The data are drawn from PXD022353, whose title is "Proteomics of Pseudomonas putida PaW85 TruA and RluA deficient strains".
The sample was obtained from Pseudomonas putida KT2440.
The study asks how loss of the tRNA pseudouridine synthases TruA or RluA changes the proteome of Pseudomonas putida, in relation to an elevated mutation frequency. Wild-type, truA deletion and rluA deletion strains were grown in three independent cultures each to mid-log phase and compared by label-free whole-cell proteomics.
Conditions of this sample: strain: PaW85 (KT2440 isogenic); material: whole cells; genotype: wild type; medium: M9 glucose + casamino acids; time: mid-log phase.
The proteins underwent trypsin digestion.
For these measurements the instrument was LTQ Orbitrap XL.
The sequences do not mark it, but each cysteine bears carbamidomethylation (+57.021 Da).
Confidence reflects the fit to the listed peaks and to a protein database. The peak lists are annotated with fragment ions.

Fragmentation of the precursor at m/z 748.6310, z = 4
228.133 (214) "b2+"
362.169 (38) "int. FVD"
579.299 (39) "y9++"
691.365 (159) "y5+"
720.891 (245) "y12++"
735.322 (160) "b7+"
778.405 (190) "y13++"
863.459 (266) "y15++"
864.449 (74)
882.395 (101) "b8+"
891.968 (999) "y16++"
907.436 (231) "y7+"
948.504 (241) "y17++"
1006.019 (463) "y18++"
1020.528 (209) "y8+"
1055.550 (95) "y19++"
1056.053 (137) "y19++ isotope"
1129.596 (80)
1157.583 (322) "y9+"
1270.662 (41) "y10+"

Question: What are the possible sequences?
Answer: NLTDYGAFVDLGGIDGLLHITDMAWKR
Probability: 0.99
Runners-up: -

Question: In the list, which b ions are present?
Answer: b2, b7 and b8.

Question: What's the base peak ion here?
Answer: That's y16++ at m/z 891.968, in other words the last 16 residues (GGIDGLLHITDMAWKR), charge 2+.

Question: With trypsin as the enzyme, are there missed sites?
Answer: 1 missed, following K26.